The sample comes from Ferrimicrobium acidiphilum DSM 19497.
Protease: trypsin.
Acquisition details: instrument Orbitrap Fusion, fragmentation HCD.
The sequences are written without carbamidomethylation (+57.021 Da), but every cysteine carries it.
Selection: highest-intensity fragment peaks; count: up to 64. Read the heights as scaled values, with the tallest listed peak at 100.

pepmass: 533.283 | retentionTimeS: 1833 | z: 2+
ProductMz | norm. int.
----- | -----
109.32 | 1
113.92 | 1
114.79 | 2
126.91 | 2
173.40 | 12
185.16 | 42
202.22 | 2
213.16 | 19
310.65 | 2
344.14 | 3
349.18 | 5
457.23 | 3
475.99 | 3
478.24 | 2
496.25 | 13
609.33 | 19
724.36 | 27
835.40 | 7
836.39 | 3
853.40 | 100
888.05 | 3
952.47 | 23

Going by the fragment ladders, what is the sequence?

The 2+ precursor at m/z 533.283 corresponds to a neutral mass of 1064.551 Da.

Beginning at water plus a proton (19.018), read the y ions from the C-terminus:
y ion 349.18: +330.16 = an unassigned stretch
y ion 496.25: +147.07 = F
y ion 609.33: +113.08 = L/I
y ion 724.36: +115.03 = D
y ion 853.40: +129.04 = E
y ion 952.47: +99.07 = V
Whole peptide (MH+) minus the last y ion: 113.09 = L/I

Series: b; read from: N-terminus; start: a proton (1.007):
b2 213.16: +212.15 = maybe L/I + V; order not shown
b4 457.23: +244.07 = maybe D + E, or M(+15.99) + P; order not shown

Combined: LVEDLF(330.16 Da). These steps give only the mass of each gap. Any L could be I.

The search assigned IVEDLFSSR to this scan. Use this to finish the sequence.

SSR weighs 330.165, for the gap of 330.16.
Its calculated mass is 1064.550 Da, and the precursor gives 1064.551.

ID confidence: confident, 99%
Matched peaks:
* 853.40 = y7
* 185.16 = a2
* 724.36 = y6
* 952.47 = y8
* 213.16 = b2
* 609.33 = y5
* 496.25 = y4
* 835.40 = y7-H2O
* 349.18 = y3
* 457.23 = b4
* 344.14 = internal-VED
* 478.24 = y4-H2O